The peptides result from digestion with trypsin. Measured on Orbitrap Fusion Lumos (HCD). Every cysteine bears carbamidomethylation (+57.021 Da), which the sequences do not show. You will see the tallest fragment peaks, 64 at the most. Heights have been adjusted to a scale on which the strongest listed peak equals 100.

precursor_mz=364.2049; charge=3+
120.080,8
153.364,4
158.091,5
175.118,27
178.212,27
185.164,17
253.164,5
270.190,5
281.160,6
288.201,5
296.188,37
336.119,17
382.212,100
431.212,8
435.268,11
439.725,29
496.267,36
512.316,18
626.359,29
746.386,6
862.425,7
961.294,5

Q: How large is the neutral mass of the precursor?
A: The calculation (m/z − 1.00728) × 3 returns 1089.593 Da.

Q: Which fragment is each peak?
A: 120.080 = immonium F; 158.091 = y1-NH3; 175.118 = y1; 185.164 = a2; 270.190 = y2-H2O; 288.201 = y2; 296.188 = y4^2; 382.212 = y6^2; 431.212 = y7-NH3^2; 435.268 = y3; 439.725 = y7^2; 496.267 = y8^2; 746.386 = y6-NH3

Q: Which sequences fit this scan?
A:
#1 VLDGDRFLR (prob. 99%)

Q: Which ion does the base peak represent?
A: The peak at m/z 382.212 is the ion y6^2, which here means the last 6 residues (GDRFLR), charge 2+.

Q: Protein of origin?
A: D-isomer specific 2-hydroxyacid dehydrogenase NAD-binding protein (MSMEI_2469, I7G083), residues 118 to 126.